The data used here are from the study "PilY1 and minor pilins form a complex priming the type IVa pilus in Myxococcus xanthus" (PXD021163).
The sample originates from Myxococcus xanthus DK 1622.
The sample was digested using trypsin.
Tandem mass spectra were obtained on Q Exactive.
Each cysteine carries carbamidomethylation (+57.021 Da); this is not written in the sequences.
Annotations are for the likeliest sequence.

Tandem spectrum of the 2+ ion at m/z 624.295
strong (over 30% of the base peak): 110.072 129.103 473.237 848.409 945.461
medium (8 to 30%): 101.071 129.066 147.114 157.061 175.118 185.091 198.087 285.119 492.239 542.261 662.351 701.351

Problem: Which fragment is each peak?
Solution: 175.118 is y1 +R, 492.239 is y4 +DTT, 662.351 is y6 +AV, 848.409 is y8 +GE, 945.461 is y9 +P, 473.237 is y9(2+), 129.066 is b2 +GA, 198.087 is b3-H2O, 285.119 is b4-H2O, 101.071 is a2, 185.091 is internal SP

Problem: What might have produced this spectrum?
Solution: GASSPGEAVDTTR
How sure: 99%

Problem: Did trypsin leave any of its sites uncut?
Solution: Count: 0.

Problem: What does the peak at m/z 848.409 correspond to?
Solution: m/z 848.409 is identified as y8, representing the last 8 residues (GEAVDTTR), charge 1+.

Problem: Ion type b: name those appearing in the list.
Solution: b2.

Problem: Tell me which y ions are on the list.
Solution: y1, y4, y6, y8 and y9.